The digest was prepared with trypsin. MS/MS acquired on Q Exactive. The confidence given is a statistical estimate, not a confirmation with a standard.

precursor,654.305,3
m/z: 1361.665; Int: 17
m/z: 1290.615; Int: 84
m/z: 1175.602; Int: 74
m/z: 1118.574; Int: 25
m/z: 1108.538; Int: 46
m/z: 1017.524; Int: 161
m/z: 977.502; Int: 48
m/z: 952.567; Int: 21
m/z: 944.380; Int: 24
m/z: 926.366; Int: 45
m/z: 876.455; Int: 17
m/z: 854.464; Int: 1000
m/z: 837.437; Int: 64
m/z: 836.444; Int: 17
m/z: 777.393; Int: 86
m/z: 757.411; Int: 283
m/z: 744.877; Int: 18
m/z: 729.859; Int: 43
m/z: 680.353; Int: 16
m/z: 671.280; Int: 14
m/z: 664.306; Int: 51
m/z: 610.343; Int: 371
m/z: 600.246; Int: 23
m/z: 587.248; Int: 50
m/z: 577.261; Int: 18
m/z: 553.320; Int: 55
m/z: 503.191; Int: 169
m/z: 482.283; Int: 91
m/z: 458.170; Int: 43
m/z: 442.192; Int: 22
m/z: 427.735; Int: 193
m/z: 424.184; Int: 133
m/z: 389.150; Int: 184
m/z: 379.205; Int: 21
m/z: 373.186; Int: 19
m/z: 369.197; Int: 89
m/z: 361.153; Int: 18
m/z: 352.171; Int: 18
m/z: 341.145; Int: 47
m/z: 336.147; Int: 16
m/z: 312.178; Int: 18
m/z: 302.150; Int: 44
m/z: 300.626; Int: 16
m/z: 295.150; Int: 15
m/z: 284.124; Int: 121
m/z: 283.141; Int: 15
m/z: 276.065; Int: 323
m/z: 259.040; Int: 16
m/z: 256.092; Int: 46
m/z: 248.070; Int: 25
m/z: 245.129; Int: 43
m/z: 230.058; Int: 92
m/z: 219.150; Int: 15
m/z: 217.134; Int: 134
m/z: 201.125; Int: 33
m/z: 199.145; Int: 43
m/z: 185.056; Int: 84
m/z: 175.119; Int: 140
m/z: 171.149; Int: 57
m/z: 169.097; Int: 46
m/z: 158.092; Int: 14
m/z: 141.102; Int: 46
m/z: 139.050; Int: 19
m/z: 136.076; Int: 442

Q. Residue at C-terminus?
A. R, arginine.

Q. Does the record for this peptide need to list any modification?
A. Yes, it bears carbamidomethylation on C1.

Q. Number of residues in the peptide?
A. Its length is 18 residues.

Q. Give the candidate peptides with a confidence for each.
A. C[Carbamidomethyl]DLNPADGTYPFGALGHR (0.99)

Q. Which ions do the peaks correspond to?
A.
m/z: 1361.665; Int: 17 y(13)
m/z: 1290.615; Int: 84 y(12)
m/z: 1175.602; Int: 74 y(11)
m/z: 1118.574; Int: 25 y(10)
m/z: 1108.538; Int: 46 ?
m/z: 1017.524; Int: 161 y(9)
m/z: 977.502; Int: 48 ?
m/z: 952.567; Int: 21 ?
m/z: 944.380; Int: 24 b(9)
m/z: 926.366; Int: 45 b(9)-H2O
m/z: 876.455; Int: 17 ?
m/z: 854.464; Int: 1000 y(8)
m/z: 837.437; Int: 64 y(8)-NH3
m/z: 836.444; Int: 17 ?
m/z: 777.393; Int: 86 ?
m/z: 757.411; Int: 283 y(7)
m/z: 744.877; Int: 18 ?
m/z: 729.859; Int: 43 y(14) 2+
m/z: 680.353; Int: 16 ?
m/z: 671.280; Int: 14 b(6)
m/z: 664.306; Int: 51 ?
m/z: 610.343; Int: 371 y(6)
m/z: 600.246; Int: 23 b(5)
m/z: 587.248; Int: 50 ?
m/z: 577.261; Int: 18 ?
m/z: 553.320; Int: 55 y(5)
m/z: 503.191; Int: 169 b(4)
m/z: 482.283; Int: 91 y(4)
m/z: 458.170; Int: 43 ?
m/z: 442.192; Int: 22 internal PADGT
m/z: 427.735; Int: 193 y(8) 2+
m/z: 424.184; Int: 133 ?
m/z: 389.150; Int: 184 b(3)
m/z: 379.205; Int: 21 y(7) 2+
m/z: 373.186; Int: 19 internal PFGA
m/z: 369.197; Int: 89 y(3)
m/z: 361.153; Int: 18 a(3)
m/z: 352.171; Int: 18 y(3)-NH3
m/z: 341.145; Int: 47 internal PADG
m/z: 336.147; Int: 16 ?
m/z: 312.178; Int: 18 y(2)
m/z: 302.150; Int: 44 internal PFG
m/z: 300.626; Int: 16 ?
m/z: 295.150; Int: 15 y(2)-NH3
m/z: 284.124; Int: 121 internal PAD
m/z: 283.141; Int: 15 internal NPA
m/z: 276.065; Int: 323 b(2)
m/z: 259.040; Int: 16 ?
m/z: 256.092; Int: 46 ?
m/z: 248.070; Int: 25 a(2)
m/z: 245.129; Int: 43 internal PF
m/z: 230.058; Int: 92 ?
m/z: 219.150; Int: 15 ?
m/z: 217.134; Int: 134 internal PF-CO
m/z: 201.125; Int: 33 ?
m/z: 199.145; Int: 43 ?
m/z: 185.056; Int: 84 ?
m/z: 175.119; Int: 140 y(1)
m/z: 171.149; Int: 57 ?
m/z: 169.097; Int: 46 internal PA
m/z: 158.092; Int: 14 y(1)-NH3
m/z: 141.102; Int: 46 internal PA-CO
m/z: 139.050; Int: 19 ?
m/z: 136.076; Int: 442 imm(Y)

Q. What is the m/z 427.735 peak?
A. That's y(8) 2+ at m/z 427.735, in other words the last 8 residues (PFGALGHR), charge 2+.

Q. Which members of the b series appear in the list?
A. b2, b3, b4, b5, b6 and b9.